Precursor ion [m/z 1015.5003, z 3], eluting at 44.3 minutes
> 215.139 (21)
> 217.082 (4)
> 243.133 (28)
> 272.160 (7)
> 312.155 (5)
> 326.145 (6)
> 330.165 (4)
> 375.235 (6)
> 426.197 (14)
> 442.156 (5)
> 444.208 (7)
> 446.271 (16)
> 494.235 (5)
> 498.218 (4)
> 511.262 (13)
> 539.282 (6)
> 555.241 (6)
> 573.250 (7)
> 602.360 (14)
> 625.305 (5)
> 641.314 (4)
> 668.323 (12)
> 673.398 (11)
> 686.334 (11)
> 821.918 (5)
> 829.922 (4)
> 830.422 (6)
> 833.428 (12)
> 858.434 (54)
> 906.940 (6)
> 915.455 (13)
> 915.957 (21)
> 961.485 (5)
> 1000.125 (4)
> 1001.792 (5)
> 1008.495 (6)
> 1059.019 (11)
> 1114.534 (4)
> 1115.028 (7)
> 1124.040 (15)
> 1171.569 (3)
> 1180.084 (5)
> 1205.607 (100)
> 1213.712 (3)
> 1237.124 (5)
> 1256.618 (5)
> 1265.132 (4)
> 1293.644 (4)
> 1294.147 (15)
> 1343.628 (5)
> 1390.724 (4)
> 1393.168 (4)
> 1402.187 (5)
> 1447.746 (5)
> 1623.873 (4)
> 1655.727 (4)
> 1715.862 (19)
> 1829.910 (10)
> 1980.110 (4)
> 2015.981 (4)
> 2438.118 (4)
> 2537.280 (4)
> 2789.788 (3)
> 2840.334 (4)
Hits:
#1 IESEGGLIETWNPNNK(cam)PFQC(cam)AGVALSR - 0.70
Measured neutral mass: 3043.479 Da
Explained peaks:
ion	m/z
y11	1205.607
y15++	858.434
b2	243.133
a2	215.139
y16++ isotope	915.957
y15	1715.862
y4	446.271
y6	602.360
int PNNK(cam)	511.262
y16++	915.455
y8	833.428
b7-H2O	668.323
b7	686.334
y18++	1059.019
y7	673.398
y16	1829.910
int ALS	272.160
b6	573.250
y19-NH3++	1115.028
b6-H2O	555.241
y17++	1008.495
int NPN	326.145
y3	375.235
y16-NH3++	906.940
b3-H2O	312.155
y20++	1180.084
y9	961.485
y22-NH3++	1256.618
b5-H2O	498.218
y23++	1293.644
b3	330.165
y22++	1265.132
y25-NH3++	1393.168
int ES	217.082
y17	2015.981
y12	1390.724
y19-H2O++	1114.534
y20-NH3++	1171.569

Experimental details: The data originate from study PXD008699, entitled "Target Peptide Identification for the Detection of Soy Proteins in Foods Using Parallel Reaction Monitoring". The sample under study is from Glycine max. Conditions of this sample: material: seed (soy ingredient); extract: Tris-HCl urea DTT PVPP buffer, tryptic digest. The digest was prepared with trypsin. Mass spectrometer Q Exactive, fragmentation HCD.